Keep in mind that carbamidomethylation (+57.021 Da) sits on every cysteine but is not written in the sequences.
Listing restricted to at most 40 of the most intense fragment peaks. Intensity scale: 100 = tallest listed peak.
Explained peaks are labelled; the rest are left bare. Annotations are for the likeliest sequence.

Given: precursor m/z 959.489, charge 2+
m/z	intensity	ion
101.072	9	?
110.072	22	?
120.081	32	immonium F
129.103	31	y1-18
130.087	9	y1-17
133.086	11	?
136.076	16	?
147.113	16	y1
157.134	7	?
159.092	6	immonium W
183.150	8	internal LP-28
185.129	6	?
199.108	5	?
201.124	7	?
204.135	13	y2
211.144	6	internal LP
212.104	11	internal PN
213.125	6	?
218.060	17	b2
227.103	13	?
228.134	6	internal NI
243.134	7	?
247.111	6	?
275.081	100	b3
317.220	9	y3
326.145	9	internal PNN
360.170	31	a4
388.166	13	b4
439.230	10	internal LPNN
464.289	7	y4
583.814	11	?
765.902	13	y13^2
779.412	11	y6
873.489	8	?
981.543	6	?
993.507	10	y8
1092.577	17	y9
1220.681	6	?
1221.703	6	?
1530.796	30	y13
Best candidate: CGGLPNNIVDVWEFLGK
Confidence in the match: near certain
Modified residues: only the fixed ones; Calculated mass: 1916.9455 Da; Share of listed intensity explained: 73%; Backbone bonds with an ion: 10 of 16; Organism: Homo sapiens; Stretches of unproven order: C1-G2, P5-I8, D10-V11, W12-E13

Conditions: Derived from Homo sapiens. Experimental condition: material: cell line; strain: TOV112D. Digestion: trypsin. Fragmentation method: HCD.